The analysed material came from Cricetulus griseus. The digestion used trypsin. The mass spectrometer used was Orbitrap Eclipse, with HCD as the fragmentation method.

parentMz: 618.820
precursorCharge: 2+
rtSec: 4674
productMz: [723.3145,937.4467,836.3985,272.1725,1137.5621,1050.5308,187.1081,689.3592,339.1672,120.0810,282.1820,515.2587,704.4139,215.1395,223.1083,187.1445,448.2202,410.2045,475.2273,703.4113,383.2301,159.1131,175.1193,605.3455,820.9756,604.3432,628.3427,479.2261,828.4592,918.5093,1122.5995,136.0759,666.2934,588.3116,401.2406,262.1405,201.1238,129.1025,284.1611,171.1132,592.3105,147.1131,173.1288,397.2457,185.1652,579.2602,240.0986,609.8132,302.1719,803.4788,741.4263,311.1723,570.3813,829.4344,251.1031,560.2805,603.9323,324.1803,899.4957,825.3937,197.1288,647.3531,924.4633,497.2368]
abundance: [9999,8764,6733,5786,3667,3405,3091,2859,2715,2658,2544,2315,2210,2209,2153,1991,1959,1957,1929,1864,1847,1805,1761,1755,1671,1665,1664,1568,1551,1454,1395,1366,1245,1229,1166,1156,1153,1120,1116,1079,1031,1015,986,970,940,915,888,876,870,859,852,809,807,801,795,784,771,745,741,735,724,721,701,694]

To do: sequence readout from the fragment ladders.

The precursor, m/z 618.820 with charge state 2+, has neutral mass 1235.625 Da.

We read the y series from the C-terminus, starting from water plus a proton (19.018):
y1 147.1131: +128.0953 = K
y2 262.1405: +115.0274 = D
y3 448.2202: +186.0797 = W
y4 579.2602: +131.0400 = M
y5 666.2934: +87.0332 = S
y6 723.3145: +57.0211 = G
y7 836.3985: +113.0840 = L/I
y8 937.4467: +101.0482 = T
y9 1050.5308: +113.0841 = L/I
y10 1137.5621: +87.0313 = S
Spacing between the final y ion and MH+: 99.07 = V

From a start of one proton (1.007), the b ions read from the N-terminal end:
b2 187.1081: +186.1008 = perhaps S + V (order unknown)
b4 401.2406: +214.1325 = perhaps L/I + T (order unknown)

The matched peptide is VSLTLGSMWDK, calculated mass 1235.622 Da. Telling L from I takes more than these masses.

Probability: 99%
Annotated peaks:
* 723.3145 = y6
* 937.4467 = y8
* 836.3985 = y7
* 1137.5621 = y10
* 1050.5308 = y9
* 187.1081 = b2
* 282.1820 = b3-H2O
* 215.1395 = int LT
* 187.1445 = int LT-CO
* 448.2202 = y3
* 383.2301 = b4-H2O
* 159.1131 = a2
* 666.2934 = y5
* 401.2406 = b4
* 262.1405 = y2
* 201.1238 = int SL
* 129.1025 = y1-H2O
* 284.1611 = int SLT-H2O
* 171.1132 = int LG
* 147.1131 = y1
* 173.1288 = int SL-CO
* 579.2602 = y4
* 609.8132 = prec-H2O²⁺
* 302.1719 = int SLT
* 560.2805 = y10-H2O²⁺
* 197.1288 = int LT-H2O